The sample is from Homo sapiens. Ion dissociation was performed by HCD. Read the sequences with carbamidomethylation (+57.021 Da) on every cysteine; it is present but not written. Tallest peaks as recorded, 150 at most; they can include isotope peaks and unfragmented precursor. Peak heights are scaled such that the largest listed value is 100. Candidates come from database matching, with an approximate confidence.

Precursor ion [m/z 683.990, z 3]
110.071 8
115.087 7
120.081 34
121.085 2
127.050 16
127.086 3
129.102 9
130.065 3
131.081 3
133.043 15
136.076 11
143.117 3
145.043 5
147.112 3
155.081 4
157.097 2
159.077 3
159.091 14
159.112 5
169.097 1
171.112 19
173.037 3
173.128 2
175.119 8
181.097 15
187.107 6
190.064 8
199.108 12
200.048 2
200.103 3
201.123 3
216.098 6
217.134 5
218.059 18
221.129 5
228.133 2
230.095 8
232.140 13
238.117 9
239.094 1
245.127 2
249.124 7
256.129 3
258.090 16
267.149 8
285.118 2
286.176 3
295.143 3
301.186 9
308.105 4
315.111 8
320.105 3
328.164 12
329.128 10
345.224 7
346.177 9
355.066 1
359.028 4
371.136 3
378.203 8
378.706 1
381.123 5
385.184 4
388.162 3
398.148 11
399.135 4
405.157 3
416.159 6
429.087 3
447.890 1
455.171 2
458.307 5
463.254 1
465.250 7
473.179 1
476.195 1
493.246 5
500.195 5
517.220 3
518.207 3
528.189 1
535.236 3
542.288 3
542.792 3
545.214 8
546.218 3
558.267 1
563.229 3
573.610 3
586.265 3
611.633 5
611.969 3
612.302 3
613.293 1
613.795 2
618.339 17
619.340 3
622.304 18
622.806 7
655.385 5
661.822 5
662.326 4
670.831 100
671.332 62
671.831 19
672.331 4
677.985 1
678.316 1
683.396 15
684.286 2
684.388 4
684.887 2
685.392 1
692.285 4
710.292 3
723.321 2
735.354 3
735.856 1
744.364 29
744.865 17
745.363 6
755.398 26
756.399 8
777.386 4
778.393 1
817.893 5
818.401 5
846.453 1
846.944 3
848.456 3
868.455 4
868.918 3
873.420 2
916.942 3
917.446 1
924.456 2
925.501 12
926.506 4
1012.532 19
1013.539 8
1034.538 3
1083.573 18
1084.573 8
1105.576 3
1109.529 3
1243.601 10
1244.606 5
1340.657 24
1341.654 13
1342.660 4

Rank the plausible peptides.
CGPTFFPCASGIHCIIGR
Estimated probability: 99%
Runners-up: none in contention

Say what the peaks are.
110.071 imm. H, 120.081 imm. F, 121.085 imm. F iso1, 127.086 internal GP-CO, 131.081 internal AS-CO, 133.043 a1, 143.117 internal GI-CO, 155.081 internal GP, 159.077 internal AS, 171.112 internal GI, 175.119 y1, 181.097 internal PT-H2O, 190.064 a2, 199.108 internal PT, 200.048 b2-H2O, 216.098 internal ASG, 217.134 internal FP-CO, 218.059 b2, 221.129 internal TF-CO, 230.095 internal PC-CO, 232.140 y2, 238.117 internal GPT-H2O, 245.127 internal FP, 249.124 internal TF, 256.129 internal GPT, 258.090 internal PC, 267.149 internal FF-CO, 295.143 internal FF, 315.111 b3, 328.164 internal PTF-H2O, 329.128 internal PCA, 345.224 y3, 346.177 internal PTF, 378.203 y6++, 378.706 y6++ iso1, 388.162 a4, 398.148 b4-H2O, 405.157 internal FPC, 416.159 b4, 458.307 y4, 463.254 y8++, 473.179 internal PCASG, 476.195 internal FPCA, 493.246 internal PTFF, 535.236 a5, 542.288 y10++, 542.792 y10++ iso1, 545.214 b5-H2O, 546.218 b5-H2O iso1, 563.229 b5, 586.265 internal PCASGI, 611.633 y16+++, 611.969 y16+++ iso1, 612.302 y16+++ iso2, 613.293 y11-H2O++, 613.795 y11-NH3++, 618.339 y5, 619.340 y5 iso1, 622.304 y11++, 622.806 y11++ iso1, 661.822 y12-H2O++, 662.326 y12-H2O++ iso1, 670.831 y12++, 671.332 y12++ iso1, 671.831 y12++ iso2, 672.331 y12++ iso3, 677.985 prec-H2O+++, 678.316 prec-H2O+++ iso1, 692.285 b6-H2O, 710.292 b6, 735.354 y13-H2O++, 735.856 y13-H2O++ iso1, 744.364 y13++, 744.865 y13++ iso1, 745.363 y13++ iso2, 755.398 y6, 756.399 y6 iso1, 817.893 y14++, 818.401 y14++ iso1, 916.942 y16++, 917.446 y16++ iso1, 925.501 y8, 926.506 y8 iso1, 1012.532 y9, 1013.539 y9 iso1, 1083.573 y10, 1084.573 y10 iso1, 1243.601 y11, 1244.606 y11 iso1, 1340.657 y12, 1341.654 y12 iso1, 1342.660 y12 iso2